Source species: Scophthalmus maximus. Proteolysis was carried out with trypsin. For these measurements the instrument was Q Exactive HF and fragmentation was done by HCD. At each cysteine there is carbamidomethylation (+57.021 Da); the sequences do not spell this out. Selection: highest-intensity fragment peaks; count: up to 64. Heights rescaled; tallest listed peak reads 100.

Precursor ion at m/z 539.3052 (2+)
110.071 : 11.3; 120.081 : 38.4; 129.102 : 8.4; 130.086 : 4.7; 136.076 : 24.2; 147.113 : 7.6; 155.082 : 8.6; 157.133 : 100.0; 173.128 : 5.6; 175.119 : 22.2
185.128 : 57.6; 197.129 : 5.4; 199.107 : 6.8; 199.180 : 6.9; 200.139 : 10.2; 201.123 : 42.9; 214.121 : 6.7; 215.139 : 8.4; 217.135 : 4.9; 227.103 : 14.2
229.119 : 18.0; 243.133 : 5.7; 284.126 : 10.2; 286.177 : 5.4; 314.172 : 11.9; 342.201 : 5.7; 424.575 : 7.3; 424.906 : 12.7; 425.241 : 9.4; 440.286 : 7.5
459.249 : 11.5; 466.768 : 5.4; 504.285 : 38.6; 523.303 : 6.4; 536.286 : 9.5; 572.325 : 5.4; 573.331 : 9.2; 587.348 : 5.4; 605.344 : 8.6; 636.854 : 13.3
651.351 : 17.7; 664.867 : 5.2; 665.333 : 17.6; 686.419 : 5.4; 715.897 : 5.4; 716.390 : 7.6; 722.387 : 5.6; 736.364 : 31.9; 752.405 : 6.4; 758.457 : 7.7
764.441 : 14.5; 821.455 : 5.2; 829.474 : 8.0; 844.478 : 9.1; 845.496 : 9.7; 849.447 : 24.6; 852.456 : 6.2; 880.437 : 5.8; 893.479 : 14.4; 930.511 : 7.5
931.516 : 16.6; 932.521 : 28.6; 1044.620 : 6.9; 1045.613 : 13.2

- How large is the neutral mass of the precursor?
  It is 1076.596 Da, since (m/z − 1.00728) × 2 gives that value.

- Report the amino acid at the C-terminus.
  Lysine [K].

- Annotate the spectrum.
  a2 = 157.133, b2 = 185.128, y4 = 504.285, immonium F = 120.081, y5 = 651.351, y6 = 764.441, y7 = 893.479, b3 = 314.172, y1-H2O = 129.102, y1 = 147.113, y4-CH4SO = 440.286, a3 = 286.177, y1-NH3 = 130.086

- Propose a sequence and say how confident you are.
  ALELFPM(ox)LK (prob. 99%)
Likely interfering peptide: DILAEFVDR (2+), giving y1 = 175.119, b2 = 229.119, b3 = 342.201, y4 = 536.286, y6 = 736.364, y7 = 849.447